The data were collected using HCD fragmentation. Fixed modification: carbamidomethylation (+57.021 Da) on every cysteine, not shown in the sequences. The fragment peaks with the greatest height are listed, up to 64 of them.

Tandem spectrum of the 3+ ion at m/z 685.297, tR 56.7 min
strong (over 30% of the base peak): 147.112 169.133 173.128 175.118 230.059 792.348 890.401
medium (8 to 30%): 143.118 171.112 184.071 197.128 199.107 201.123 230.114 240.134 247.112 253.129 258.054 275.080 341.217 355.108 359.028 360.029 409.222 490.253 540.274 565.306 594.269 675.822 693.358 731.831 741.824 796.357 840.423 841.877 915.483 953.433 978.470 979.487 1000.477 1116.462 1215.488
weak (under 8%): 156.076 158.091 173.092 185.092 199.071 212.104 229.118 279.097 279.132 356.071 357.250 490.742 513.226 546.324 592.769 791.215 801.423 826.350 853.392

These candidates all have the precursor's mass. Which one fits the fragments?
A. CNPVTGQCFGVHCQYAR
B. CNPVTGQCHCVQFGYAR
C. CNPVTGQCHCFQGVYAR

Final answer: C, CNPVTGQCHCFQGVYAR. b and y ion matches: 7 for A, 9 for B and 11 for C.

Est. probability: 99%
Peaks accounted for: y15^2 = 890.401, y13^2 = 792.348, y1 = 175.118, b2 = 275.080, y14^2 = 841.877, y5 = 565.306, y12^2 = 741.824, b2-NH3 = 258.054, y8 = 1000.477, y6 = 693.358, y7 = 840.423, y3 = 409.222, b3-NH3 = 355.108, y1-NH3 = 158.091